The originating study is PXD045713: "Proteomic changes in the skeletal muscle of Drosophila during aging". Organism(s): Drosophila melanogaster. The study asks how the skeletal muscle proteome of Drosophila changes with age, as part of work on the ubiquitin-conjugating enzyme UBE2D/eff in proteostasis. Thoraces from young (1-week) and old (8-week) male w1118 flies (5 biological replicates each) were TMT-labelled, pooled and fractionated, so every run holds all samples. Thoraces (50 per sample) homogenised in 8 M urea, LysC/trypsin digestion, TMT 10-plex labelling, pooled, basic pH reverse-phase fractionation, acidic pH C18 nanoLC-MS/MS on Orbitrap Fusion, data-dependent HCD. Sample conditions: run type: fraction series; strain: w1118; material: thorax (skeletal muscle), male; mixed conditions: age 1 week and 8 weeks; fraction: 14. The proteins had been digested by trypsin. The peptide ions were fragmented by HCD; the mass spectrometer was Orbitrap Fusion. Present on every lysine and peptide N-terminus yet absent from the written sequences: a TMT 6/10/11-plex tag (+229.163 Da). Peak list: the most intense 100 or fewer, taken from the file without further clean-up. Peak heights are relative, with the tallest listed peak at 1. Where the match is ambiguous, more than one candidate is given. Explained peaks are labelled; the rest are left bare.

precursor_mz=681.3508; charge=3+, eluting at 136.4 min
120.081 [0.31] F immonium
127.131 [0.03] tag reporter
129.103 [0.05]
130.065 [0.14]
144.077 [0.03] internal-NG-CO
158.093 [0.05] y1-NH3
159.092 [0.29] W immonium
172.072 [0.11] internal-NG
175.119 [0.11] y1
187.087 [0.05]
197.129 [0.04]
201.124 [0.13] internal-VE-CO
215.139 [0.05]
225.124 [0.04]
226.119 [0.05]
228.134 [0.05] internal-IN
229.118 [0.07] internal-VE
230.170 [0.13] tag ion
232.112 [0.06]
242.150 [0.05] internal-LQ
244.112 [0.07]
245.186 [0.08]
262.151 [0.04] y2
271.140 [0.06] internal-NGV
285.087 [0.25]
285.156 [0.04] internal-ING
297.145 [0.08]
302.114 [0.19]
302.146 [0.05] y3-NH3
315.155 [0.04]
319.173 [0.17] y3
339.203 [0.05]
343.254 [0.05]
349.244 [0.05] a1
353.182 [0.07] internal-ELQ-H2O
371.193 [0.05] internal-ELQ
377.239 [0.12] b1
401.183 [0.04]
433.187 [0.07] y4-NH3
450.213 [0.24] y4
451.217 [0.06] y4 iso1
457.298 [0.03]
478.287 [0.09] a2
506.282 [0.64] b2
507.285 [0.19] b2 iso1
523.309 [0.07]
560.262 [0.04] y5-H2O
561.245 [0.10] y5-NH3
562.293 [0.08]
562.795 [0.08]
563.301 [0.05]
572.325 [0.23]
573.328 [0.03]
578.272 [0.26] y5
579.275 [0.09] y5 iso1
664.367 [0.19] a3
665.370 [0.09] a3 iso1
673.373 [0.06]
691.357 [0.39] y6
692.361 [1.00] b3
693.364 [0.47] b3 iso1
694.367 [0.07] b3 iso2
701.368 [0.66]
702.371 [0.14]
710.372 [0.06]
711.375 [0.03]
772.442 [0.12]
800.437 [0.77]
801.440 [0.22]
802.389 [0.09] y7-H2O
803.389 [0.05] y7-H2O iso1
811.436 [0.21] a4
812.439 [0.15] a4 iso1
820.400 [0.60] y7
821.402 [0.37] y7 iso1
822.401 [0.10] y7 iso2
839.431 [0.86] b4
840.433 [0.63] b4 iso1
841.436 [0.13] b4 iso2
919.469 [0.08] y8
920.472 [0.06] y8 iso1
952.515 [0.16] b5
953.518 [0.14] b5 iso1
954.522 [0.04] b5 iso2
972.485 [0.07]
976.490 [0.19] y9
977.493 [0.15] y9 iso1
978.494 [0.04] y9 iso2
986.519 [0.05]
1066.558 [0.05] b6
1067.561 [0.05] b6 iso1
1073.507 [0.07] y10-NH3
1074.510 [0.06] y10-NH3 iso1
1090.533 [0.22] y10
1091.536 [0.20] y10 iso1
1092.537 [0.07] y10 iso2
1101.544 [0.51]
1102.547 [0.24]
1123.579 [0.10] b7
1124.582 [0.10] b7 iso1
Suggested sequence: FEWFINGVELQMGSR
P(correct): 0.99
Mods: only the fixed ones
Elemental formula: C91[13C]4H141N22[15N]O25S
Precursor error: +0.6 ppm
Intensity explained: 69%
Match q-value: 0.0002
Taxon: Drosophila melanogaster
Stretches of unproven order: none